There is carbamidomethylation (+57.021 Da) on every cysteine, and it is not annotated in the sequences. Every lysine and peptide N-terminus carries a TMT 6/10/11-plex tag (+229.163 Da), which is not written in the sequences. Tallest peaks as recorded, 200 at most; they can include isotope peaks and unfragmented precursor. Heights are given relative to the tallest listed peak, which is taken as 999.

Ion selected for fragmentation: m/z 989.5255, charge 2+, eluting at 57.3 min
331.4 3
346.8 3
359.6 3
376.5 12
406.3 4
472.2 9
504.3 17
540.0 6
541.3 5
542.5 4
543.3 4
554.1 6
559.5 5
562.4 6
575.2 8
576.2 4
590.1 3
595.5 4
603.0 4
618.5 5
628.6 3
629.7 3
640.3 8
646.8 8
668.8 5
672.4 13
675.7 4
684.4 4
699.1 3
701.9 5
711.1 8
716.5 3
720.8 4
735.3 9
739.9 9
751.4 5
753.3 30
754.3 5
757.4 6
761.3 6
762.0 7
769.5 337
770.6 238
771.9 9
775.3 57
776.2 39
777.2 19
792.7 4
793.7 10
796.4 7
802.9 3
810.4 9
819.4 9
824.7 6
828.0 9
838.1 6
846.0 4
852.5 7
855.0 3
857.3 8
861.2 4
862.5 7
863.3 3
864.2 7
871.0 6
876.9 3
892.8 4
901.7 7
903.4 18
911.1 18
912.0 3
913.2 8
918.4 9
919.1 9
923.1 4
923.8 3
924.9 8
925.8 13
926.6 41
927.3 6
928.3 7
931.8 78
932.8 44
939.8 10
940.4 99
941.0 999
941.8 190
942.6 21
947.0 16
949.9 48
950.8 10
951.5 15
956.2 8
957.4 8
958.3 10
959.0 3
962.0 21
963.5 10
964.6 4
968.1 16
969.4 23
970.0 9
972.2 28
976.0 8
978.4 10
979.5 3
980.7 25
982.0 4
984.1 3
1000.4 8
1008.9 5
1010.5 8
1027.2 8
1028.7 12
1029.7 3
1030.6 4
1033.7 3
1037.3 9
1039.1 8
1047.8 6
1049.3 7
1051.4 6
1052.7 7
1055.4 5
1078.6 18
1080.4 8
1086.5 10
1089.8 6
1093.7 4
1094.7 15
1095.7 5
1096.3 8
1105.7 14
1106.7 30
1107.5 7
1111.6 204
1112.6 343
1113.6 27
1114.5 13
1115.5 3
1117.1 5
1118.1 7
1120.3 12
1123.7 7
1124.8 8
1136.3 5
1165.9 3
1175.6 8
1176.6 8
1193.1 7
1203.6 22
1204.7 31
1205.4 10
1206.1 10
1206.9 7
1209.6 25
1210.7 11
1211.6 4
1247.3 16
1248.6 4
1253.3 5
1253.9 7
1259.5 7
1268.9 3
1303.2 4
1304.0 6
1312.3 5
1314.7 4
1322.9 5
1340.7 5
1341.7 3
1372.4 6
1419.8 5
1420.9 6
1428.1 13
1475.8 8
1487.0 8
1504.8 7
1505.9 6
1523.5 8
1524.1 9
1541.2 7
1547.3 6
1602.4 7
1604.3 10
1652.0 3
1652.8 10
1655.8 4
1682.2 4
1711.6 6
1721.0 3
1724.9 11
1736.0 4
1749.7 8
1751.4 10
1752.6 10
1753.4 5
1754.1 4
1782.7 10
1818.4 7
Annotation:
769.5 y5
1106.7 y7 +RT[Phospho]
1203.6 y8 +P
775.3 b5
1209.6 b8 +PRT[Phospho]
1111.6 b8-H3PO4
941.0 precursor-H3PO4++
980.7 precursor-H2O++
1107.5 y7 isotope
1210.7 b8 isotope
Likeliest peptide: ELSSEPRT[Phospho]PPAQK (very high)
Precursor error: +1.3 ppm; Intensity explained: 41%; Bonds covered: 3 of 12; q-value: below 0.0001; Organism: Mus musculus; Observed mass: 1977.036 Da; Order taken from the database: E1-E5, R7-T8, P9-K13

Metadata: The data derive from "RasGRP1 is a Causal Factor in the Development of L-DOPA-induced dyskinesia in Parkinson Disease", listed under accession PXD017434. Source species: Mus musculus. Sample details: material: striatum; treatment: L-DOPA; extract: phosphopeptide enrichment (Fe-NTA). The peptides result from digestion with trypsin. Instrument = Orbitrap Fusion; fragmentation = CID. Fragment tolerance: 0.5 m/z.